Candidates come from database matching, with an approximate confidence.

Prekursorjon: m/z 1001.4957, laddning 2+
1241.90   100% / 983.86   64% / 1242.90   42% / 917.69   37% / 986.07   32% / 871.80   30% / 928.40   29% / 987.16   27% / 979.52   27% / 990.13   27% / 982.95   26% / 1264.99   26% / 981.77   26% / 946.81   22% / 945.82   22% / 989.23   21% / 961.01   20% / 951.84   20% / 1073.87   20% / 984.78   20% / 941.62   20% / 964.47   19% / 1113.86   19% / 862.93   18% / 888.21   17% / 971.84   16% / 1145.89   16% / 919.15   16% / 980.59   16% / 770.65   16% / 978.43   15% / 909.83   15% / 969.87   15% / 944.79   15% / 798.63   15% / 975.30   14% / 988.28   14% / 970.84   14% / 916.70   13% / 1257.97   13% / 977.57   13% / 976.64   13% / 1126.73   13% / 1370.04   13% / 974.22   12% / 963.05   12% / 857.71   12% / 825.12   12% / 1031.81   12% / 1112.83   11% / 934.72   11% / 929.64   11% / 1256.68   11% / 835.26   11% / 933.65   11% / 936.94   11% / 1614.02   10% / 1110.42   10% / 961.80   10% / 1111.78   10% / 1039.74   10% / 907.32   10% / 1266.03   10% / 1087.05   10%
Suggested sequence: NIFEEQPAGVFGHNSLSR [90%]
Modifications: none | Elemental formula: C88H132N26O28 | Calculated monoisotopic mass: 2000.9704 Da
Fragment matches: {"y7": 770.65, "y16(2+)": 888.21, "y8": 917.69, "y17(2+)": 944.79, "y10": 1073.87, "y12": 1241.90, "y12 iso1": 1242.90, "y13": 1370.04}

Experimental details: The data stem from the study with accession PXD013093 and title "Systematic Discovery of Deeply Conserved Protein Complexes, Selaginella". The sample was prepared from Selaginella moellendorffii. Recorded for this sample: run type: fraction series; material: green tissue; extract: native protein extract, size exclusion chromatography; fraction: SEC fraction 20. Protein digestion was performed with trypsin. Tandem mass spectra were obtained on Orbitrap Fusion Lumos. The fragment scans are low resolution (about ±0.5 m/z).